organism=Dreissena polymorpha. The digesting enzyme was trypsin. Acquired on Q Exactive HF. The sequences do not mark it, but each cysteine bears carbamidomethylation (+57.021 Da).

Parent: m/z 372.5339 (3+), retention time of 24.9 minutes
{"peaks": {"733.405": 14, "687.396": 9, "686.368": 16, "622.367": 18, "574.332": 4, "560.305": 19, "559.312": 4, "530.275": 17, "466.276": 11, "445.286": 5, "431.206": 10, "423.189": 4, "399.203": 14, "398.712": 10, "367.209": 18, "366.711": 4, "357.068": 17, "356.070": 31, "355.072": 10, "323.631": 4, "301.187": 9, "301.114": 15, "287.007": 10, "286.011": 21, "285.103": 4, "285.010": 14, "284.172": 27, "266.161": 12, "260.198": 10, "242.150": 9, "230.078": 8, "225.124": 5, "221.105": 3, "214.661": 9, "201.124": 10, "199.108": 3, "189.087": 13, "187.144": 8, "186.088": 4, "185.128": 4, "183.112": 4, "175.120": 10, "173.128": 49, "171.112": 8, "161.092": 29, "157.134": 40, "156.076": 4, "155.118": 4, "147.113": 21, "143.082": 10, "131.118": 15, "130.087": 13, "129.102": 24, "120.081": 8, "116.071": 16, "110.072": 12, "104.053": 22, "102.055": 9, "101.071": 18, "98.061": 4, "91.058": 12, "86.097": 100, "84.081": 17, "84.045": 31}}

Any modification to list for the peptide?
Yes, the following: oxidation on M8.

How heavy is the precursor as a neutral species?
A neutral mass of 1114.580 Da follows from (m/z − 1.00728) × 3.

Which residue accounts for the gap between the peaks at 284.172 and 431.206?
Gap 147.034: methionine (M) with oxidation, residue mass 147.035.

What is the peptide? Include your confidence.
1. TSLQGVVM[+15.9949]HK | secure, 99%

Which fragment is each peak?
immonium L/I (86.10); immonium Q-NH3 (84.05); a2 (161.09); y2 (284.17); y1-H2O (129.10); immonium M (104.05); y1 (147.11); immonium Q (101.07); y6-CH4SO (622.37); y3-CH4SO (367.21); y4 (530.28); immonium K-NH3 (84.08); y6 (686.37); y7-NH3²⁺ (399.20); y1-NH3 (130.09); b2 (189.09); immonium H (110.07); y2-H2O (266.16); y4-CH4SO (466.28); y3 (431.21)

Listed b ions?
b2.

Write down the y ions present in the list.
y1, y2, y3, y4 and y6.

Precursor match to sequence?
Theoretical m/z = 372.5341, thus error = -0.5 ppm.